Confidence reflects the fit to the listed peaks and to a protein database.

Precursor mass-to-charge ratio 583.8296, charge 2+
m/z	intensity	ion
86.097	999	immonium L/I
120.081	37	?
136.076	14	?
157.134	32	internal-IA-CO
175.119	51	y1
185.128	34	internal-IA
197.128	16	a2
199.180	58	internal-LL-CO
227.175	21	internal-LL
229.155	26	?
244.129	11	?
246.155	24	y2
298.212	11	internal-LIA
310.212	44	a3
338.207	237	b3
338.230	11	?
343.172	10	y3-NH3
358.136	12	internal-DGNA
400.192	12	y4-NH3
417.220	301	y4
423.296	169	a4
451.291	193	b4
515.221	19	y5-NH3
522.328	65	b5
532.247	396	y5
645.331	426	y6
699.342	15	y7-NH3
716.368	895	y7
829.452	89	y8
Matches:
1) (pyro)-QLLIAIDGNAR	0.99
PTMs: cyclisation to pyroglutamate on the N-terminus | Precursor error: -0.7 ppm | Residues the ladder does not order: Q1-L3, G8-N9

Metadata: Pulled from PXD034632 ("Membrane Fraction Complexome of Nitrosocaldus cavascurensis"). Organism: Candidatus Nitrosocaldus cavascurensis. The sample: material: cell membrane fraction; medium: freshwater medium with 1 mM ammonium chloride and 1 mM pyruvate; setting: bioreactor batch culture at 68 °C, pH 7.0; extract: n-dodecyl-beta-D-maltoside solubilized membrane proteins, blue-native PAGE gel bands. The digest was prepared with trypsin. Instrument = Q Exactive HF. Fragment m/z values are singly charged equivalents where a charge could be assigned, and as recorded otherwise.